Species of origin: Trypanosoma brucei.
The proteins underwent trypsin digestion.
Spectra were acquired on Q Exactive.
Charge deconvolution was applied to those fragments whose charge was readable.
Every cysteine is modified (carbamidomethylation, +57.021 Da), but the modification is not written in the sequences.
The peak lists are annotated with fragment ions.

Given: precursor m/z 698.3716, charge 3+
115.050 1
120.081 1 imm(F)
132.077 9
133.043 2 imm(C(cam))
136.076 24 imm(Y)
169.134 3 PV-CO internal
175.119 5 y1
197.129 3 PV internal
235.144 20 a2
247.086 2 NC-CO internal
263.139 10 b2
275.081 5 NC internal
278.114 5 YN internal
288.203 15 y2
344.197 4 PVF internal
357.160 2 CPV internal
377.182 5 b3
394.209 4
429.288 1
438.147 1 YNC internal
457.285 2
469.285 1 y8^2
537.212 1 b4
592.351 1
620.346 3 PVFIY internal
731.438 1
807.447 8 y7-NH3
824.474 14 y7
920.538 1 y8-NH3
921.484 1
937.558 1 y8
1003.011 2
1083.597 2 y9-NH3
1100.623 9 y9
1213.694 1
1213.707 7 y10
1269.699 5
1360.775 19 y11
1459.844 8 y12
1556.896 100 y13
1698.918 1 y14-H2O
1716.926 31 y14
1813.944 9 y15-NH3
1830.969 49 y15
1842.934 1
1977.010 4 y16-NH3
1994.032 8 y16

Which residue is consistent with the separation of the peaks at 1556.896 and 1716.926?
Gap of 160.030 observed, consistent with residue mass 160.031 for cysteine (C) with carbamidomethylation.

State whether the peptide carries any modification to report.
No, none to report.

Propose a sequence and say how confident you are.
VYNCPVFIYIPPRGELR
Match probability: 0.99

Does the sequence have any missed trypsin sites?
1, C-terminal to R13.